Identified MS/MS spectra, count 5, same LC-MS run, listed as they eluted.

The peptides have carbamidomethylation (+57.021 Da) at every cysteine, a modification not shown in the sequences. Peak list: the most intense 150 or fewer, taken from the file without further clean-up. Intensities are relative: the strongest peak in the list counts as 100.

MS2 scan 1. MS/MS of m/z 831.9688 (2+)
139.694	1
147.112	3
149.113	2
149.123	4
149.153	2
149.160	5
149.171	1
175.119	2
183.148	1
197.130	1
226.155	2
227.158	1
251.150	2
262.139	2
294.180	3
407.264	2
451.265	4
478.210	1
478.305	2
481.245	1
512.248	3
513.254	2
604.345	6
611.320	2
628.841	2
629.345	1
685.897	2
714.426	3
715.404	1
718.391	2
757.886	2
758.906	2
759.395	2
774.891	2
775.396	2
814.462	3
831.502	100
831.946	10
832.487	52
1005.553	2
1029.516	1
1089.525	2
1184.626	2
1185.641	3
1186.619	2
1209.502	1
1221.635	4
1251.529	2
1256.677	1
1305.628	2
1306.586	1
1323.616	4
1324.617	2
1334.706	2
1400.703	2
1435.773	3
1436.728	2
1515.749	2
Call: KVTLSEGPHHVALFK (confident, 99%)
Peak identities:
y1+	147.11
y2+	294.18
y3+	407.26
y4+	478.31
y11++	611.32
b12++	628.84
b12++ iso1	629.35
y6+	714.43
b7+	715.40
y13++	718.39
b14++	758.91
y14-NH3++	759.40
y9+	1005.55
b11+	1185.64
y11+	1221.64
b12+	1256.68
y12+	1334.71
y13+	1435.77

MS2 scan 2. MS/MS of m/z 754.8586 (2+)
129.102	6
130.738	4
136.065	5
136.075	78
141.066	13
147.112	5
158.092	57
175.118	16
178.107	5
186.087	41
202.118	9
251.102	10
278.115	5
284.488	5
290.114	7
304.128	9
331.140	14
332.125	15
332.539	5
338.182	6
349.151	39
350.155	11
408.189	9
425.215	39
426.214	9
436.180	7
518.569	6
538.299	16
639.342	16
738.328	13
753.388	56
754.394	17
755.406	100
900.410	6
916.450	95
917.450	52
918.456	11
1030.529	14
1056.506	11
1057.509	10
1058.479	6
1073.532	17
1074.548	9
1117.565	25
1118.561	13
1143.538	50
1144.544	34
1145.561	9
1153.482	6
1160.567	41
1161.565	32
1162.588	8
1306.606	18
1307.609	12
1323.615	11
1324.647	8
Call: NAYSR[Deamidated]YNTISYR (fairly confident, 90%)
Peak identities:
immonium Y	136.08
a2+	158.09
y1+	175.12
b2+	186.09
internal YS	251.10
internal YN	278.12
b3-H2O+	331.14
b3-NH3+	332.13
y2+	338.18
b3+	349.15
b3+ iso1	350.16
y3-NH3+	408.19
y3+	425.22
b4+	436.18
y4+	538.30
y5+	639.34
b6-H2O+	738.33
y7+	916.45
y7+ iso1	917.45
y7+ iso2	918.46
y8-NH3+	1056.51
y8-NH3+ iso1	1057.51
y8+	1073.53
y9-NH3+	1143.54
y9-NH3+ iso1	1144.54
y9+	1160.57
y9+ iso1	1161.57
y10-NH3+	1306.61
y10-NH3+ iso1	1307.61
y10+	1323.62

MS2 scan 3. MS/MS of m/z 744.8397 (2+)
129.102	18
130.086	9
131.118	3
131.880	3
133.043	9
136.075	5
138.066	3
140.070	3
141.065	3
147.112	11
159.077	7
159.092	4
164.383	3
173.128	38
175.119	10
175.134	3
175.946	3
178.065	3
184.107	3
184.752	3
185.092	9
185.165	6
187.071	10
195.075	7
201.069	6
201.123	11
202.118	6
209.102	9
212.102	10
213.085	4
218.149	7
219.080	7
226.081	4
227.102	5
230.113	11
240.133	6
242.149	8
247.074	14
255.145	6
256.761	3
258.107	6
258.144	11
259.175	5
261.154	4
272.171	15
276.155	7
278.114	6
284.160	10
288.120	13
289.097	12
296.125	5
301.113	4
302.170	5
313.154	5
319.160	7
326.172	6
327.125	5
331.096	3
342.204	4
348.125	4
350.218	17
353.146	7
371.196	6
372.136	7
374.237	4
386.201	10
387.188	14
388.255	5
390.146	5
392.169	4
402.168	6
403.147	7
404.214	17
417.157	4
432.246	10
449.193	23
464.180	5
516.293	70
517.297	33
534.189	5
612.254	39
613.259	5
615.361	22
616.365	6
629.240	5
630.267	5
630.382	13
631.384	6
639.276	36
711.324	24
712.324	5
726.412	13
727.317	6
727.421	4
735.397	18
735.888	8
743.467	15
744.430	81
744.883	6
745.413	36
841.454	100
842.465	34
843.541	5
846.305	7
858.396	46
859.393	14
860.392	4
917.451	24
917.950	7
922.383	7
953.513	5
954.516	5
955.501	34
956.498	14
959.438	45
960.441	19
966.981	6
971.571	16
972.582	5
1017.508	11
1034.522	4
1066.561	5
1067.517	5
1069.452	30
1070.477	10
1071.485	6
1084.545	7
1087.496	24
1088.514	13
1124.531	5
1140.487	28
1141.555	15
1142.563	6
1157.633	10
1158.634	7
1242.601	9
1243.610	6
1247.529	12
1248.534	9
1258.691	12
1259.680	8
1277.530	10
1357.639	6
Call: MDTGENPEVPFPR (confident, 99%)
Peak identities:
y1+	175.12
a2+	219.08
b2+	247.07
y2-NH3+	255.15
y2+	272.17
internal TGE	288.12
internal GEN	301.11
internal PEV	326.17
b3+	348.13
internal DTGE	403.15
y4+	516.29
y4+ iso1	517.30
b5+	534.19
y5+	615.36
y5+ iso1	616.37
y7+	841.45
y7+ iso1	842.47
y8+	955.50
y8+ iso1	956.50
y9-NH3+	1067.52
y9+	1084.55
y10-NH3+	1124.53
y10+	1141.56
y10+ iso1	1142.56
y11+	1242.60
y11+ iso1	1243.61
y12+	1357.64

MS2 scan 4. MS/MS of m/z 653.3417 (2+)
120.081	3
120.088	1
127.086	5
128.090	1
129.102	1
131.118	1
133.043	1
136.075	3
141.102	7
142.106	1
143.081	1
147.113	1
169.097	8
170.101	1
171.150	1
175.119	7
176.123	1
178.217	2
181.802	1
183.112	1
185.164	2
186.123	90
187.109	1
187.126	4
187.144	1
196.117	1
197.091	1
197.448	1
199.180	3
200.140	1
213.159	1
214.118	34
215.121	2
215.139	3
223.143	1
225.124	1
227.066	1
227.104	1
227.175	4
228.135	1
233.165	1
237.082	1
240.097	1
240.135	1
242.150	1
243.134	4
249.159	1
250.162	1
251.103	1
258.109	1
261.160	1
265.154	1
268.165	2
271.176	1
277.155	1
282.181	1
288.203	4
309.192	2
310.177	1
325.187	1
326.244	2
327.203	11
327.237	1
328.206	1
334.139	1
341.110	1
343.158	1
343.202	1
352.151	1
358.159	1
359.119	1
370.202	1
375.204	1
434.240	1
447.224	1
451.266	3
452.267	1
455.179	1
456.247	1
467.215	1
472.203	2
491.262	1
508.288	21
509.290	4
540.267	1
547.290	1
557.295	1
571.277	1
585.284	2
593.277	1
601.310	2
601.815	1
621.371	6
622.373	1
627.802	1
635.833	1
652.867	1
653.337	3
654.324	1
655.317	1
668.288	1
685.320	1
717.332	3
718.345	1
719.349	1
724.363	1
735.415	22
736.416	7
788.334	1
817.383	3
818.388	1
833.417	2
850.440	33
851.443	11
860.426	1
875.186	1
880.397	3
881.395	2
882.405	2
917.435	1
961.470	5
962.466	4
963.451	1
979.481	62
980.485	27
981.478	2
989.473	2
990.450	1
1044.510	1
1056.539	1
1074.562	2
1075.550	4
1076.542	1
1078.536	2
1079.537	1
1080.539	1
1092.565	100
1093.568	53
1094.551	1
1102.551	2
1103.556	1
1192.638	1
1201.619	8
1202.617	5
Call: NVLEDNIGYLR (confident, 99%)
Peak identities:
immonium Y	136.08
y1+	175.12
y1+ iso1	176.12
internal VL-CO	185.16
a2+	186.12
a2+ iso1	187.13
b2-NH3+	197.09
internal NI-CO	200.14
internal VL	213.16
b2+	214.12
b2+ iso1	215.12
internal LE-CO	215.14
internal LE-H2O	225.12
internal NI	228.14
internal LE	243.13
internal YL-CO	249.16
y2-NH3+	271.18
internal YL	277.16
y2+	288.20
b3-H2O+	309.19
b3-NH3+	310.18
b3+	327.20
b3+ iso1	328.21
internal EDN-H2O	341.11
internal DNI	343.16
internal LED	358.16
internal EDN	359.12
y3-NH3+	434.24
y3+	451.27
y3+ iso1	452.27
b4+	456.25
internal LEDN	472.20
y4-NH3+	491.26
y4+	508.29
y4+ iso1	509.29
b5+	571.28
y5+	621.37
y5+ iso1	622.37
b6-NH3+	668.29
b6+	685.32
y6+	735.42
y6+ iso1	736.42
y7-NH3+	833.42
y7+	850.44
y7+ iso1	851.44
y8-H2O+	961.47
y8-H2O+ iso1	962.47
y8+	979.48
y8+ iso1	980.49
y9-H2O+	1074.56
y9-NH3+	1075.55
y9+	1092.57
y9+ iso1	1093.57

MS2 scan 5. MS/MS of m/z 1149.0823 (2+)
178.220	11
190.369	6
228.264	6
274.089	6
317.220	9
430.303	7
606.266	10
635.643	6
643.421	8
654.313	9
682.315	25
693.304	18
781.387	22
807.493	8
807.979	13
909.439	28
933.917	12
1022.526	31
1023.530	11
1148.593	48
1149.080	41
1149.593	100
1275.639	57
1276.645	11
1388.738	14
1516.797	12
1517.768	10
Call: SLTDQHVQLPMAMTAENLAVK (fairly confident, 90%)
Peak identities:
y3+	317.22
y4+	430.30
b6+	682.32
b7+	781.39
b8+	909.44
b9+	1022.53
b9+ iso1	1023.53
p++	1149.08
y12+	1275.64
y12+ iso1	1276.65
y13+	1388.74
y14+	1516.80

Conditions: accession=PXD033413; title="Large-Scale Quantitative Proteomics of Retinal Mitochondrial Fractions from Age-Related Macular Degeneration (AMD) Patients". The sample was obtained from Homo sapiens. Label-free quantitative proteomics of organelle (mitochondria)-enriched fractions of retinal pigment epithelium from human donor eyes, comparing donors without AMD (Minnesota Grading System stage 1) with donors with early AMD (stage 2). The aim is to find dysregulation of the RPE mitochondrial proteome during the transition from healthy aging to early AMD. Sample conditions: material: retinal pigment epithelium, organelle-enriched fraction; clinical group: early AMD (Minnesota Grading System stage 2). Protease: trypsin. Acquired on Orbitrap Fusion Lumos.